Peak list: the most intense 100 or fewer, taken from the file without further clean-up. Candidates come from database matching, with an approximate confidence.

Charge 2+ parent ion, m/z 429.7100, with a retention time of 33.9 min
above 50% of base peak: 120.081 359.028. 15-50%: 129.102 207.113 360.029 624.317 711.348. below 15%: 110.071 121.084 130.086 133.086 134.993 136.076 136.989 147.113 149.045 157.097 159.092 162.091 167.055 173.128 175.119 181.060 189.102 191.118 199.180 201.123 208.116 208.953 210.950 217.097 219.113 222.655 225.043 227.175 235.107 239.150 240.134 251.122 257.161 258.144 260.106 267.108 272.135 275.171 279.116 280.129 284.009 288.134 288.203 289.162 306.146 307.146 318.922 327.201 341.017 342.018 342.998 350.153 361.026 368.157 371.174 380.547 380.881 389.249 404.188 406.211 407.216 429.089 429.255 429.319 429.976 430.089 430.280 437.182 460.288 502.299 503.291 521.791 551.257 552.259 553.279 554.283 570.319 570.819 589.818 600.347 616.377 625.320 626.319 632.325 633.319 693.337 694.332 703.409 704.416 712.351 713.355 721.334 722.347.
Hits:
* FSAFMQK - 0.90
Modified residues: none; Intensity explained: 52%; Source protein: Glutamine--fructose-6-phosphate aminotransferase [isomerizing] 2 (GFPT2, O94808); Stretches of unproven order: none
What each peak is:
147.113: y1
275.171: y2
406.211: y3
553.279: y4
624.317: y5
711.348: y6
235.107: b2
306.146: b3
129.102: y1-H2O
130.086: y1-NH3
257.161: y2-H2O
258.144: y2-NH3
693.337: y6-H2O
217.097: b2-H2O
288.134: b3-H2O
207.113: a2
191.118: int AF-CO
219.113: int AF
251.122: int FM-CO
260.106: int MQ
279.116: int FM
350.153: int AFM
437.182: int SAFM
120.081: imm F
121.084: imm F M+1
208.116: a2 M+1
307.146: b3 M+1
407.216: y3 M+1
554.283: y4 M+1
625.320: y5 M+1
626.319: y5 M+2
712.351: y6 M+1
713.355: y6 M+2

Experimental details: Source species: Homo sapiens. These are HCD spectra.